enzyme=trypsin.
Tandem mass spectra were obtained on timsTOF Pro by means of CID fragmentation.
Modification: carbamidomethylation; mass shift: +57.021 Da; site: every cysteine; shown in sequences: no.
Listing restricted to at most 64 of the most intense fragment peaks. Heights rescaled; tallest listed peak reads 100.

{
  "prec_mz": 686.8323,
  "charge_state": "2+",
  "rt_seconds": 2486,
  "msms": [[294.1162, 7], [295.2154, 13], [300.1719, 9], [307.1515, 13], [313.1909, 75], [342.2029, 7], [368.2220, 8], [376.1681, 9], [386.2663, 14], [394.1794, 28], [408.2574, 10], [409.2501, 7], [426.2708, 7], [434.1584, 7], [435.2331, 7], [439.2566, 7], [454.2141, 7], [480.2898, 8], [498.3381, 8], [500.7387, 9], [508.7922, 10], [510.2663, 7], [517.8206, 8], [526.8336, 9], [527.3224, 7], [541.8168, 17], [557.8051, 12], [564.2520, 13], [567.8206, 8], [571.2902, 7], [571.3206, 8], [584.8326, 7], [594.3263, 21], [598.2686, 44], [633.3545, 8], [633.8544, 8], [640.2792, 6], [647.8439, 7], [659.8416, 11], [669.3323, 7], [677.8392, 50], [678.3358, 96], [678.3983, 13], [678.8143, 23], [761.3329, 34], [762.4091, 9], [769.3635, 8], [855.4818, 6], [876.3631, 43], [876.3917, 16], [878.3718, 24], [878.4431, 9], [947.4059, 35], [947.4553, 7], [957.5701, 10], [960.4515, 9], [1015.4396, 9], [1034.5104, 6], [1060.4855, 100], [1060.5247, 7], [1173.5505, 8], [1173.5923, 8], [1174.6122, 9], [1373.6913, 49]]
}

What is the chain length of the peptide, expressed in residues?
12 residues in total.

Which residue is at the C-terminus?
K = lysine.

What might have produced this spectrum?
1. QALLADYGFSCK (confidence 99%)

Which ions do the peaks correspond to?
307.1515: y(2); 313.1909: b(3); 376.1681: y(3)-H2O; 394.1794: y(3); 408.2574: b(4)-H2O; 409.2501: b(4)-NH3; 426.2708: b(4); 480.2898: b(5)-NH3; 594.3263: b(6)-H2O; 598.2686: y(5); 677.8392: p-H2O(2+); 678.3358: p-NH3(2+); 761.3329: y(6); 876.3631: y(7); 947.4059: y(8); 1060.4855: y(9); 1173.5505: y(10)

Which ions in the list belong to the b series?
b3 and b4.

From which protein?
Histone-lysine N-methyltransferase ATXR2 (ATXR2, Q5PP37), residues 451 to 462; it is shared, with other genes numbering 3.

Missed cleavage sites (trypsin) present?
None present.

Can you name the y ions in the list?
y2, y3, y5, y6, y7, y8, y9 and y10.